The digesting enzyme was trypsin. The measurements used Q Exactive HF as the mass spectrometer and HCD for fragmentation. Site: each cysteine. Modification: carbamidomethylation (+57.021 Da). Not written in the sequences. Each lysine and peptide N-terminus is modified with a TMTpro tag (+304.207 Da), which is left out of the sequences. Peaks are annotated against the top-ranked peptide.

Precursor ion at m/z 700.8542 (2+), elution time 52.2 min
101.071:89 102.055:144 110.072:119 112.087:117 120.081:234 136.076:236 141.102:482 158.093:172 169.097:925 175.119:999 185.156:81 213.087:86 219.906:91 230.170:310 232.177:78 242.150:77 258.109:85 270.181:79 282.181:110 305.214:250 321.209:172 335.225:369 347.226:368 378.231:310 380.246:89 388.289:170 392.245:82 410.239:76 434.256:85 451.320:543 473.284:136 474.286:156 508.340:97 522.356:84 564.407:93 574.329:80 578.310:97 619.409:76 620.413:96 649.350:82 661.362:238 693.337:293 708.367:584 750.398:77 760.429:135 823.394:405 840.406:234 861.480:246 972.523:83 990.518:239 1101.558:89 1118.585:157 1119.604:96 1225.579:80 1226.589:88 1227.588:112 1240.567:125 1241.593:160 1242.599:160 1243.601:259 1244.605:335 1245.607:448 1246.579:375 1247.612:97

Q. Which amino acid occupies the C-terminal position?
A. Arginine, i.e. R.

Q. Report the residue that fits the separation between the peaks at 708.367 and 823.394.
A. Measured gap 115.027 versus residue mass 115.027: a match to aspartate (D).

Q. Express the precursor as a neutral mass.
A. It is 1399.694 Da, since (m/z − 1.00728) × 2 gives that value.

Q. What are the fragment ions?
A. y1 +R (175.12) | y6 (708.37) | y7 +D (823.39) | b1 +S (392.25) | b3 +AD (578.31) | b4 +D (693.34) | b5 +F (840.41) | b9 (1226.59) | y1-NH3 (158.09) | imm. R-NH3 (112.09) | imm. F (120.08) | cleaved tag (305.21) | b9 isotope (1227.59)

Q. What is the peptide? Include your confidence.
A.
  SADDFLASDR - very strong

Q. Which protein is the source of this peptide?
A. Pre-mRNA-processing factor 39-1 (PRP39-1, Q93ZR3), residues 629 to 638 (other genes whose proteins hold it: 5).

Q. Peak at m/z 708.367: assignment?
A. The ion y6 accounts for m/z 708.367: the last 6 residues (FLASDR), charge 1+.

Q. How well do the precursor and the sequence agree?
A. With a calculated m/z of 700.8525, the error comes to +2.4 ppm.

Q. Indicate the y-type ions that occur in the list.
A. y1, y6 and y7.